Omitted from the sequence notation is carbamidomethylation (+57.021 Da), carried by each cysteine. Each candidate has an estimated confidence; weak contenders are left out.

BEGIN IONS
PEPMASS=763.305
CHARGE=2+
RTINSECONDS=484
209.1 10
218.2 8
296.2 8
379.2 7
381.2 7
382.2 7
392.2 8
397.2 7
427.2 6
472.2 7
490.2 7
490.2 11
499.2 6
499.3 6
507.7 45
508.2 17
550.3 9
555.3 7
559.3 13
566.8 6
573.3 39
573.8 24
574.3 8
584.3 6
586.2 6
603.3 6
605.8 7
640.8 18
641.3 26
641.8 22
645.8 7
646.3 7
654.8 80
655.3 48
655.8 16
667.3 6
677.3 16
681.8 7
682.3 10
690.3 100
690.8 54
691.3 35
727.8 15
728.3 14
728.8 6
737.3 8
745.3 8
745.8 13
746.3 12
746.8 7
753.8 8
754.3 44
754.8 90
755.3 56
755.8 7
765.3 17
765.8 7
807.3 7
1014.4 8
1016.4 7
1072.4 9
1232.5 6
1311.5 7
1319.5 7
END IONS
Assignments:
b2: 209.1
y2: 218.2
b3: 296.2
b4-H2O: 379.2
y3: 381.2
b4: 397.2
b9(2+): 507.7
b10(2+): 573.3
b11(2+): 654.8
b12(2+): 690.3
y12(2+): 727.8
y6-H2O: 746.3
p-H2O(2+): 754.3
b9: 1014.4
ID: AHSTYSDHDMYAQ (confidence 99%)
Mods: none | Formula: C64H88N18O24S | Share of listed intensity explained: 35% | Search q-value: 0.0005 | Source protein: SUR7 family protein FMP45 (FMP45, Q07651) | Protein's organism: Saccharomyces cerevisiae | Cleavage: one end was not made by the enzyme | Order not fixed by the main ion series: Y5-D9

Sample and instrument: The biological source of the sample is Saccharomyces cerevisiae. Label-free proteomics of vacuoles isolated from wild-type and vps35Δ (retromer-deficient) Saccharomyces cerevisiae BY4741 cells harvested at stationary phase. The aim is to identify retromer cargoes that accumulate on vacuoles when retromer fails and that promote vacuolar membrane curvature linked to lipid droplet degradation. Recorded for this sample: strain: BY4741; material: isolated vacuoles; genotype: vps35 deletion; time: stationary phase. The protein sample was treated with trypsin for digestion. MS2 resolution: low (0.5 m/z tolerance).